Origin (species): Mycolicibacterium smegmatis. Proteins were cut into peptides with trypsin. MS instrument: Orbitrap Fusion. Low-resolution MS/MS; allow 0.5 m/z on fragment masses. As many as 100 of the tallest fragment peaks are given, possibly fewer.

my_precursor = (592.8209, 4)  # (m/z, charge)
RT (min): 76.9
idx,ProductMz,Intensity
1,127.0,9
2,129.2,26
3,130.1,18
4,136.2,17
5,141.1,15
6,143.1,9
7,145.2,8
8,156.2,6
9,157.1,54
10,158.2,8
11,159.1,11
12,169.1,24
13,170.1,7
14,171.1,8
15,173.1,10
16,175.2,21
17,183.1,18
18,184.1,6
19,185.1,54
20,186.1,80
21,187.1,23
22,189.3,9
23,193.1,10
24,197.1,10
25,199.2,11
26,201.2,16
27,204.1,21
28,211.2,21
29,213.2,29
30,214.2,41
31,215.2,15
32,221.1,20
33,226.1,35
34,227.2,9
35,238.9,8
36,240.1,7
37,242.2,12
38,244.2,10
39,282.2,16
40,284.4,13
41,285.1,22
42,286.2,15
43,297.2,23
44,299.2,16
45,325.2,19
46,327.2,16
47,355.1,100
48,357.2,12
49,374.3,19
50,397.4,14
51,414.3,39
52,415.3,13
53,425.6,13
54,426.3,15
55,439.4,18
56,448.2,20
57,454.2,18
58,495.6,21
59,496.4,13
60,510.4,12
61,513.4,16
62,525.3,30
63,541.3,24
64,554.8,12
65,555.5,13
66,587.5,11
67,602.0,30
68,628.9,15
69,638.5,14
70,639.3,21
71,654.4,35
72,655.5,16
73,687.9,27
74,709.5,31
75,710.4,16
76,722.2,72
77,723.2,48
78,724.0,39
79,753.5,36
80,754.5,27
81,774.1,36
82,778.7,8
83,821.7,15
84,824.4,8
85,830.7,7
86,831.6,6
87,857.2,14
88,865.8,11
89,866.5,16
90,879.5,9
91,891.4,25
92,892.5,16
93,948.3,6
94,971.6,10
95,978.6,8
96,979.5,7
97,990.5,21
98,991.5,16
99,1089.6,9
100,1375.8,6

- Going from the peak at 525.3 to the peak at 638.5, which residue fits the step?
  Measured gap 113.2 versus residue mass 113.1: a match to leucine or isoleucine (L/I).

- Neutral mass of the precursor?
  Evaluating 4 × (m/z − 1.00728) gives 2367.254 Da.

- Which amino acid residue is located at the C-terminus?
  Lysine (K).

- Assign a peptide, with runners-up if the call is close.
  NVVDPLALTAGDLVVHDQHGIGK
Conf.: 0.99
Alternatives: nothing close

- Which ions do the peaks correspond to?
  y1-H2O 129.2, a2 or y2-H2O 186.1, y2 204.1, b2 214.2, y4 374.3, b5 525.3, y11 2+ 602.0, b6 638.5, y6 639.3, y13 2+ 687.9, b7 709.5, b7 isotope 710.4, y15 2+ 774.1, y16 2+ 830.7, b17 2+ or y17 2+ 865.8, y8 891.4, y8 isotope 892.5, y9 990.5, y9 isotope 991.5, y10 1089.6

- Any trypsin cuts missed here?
  No, none.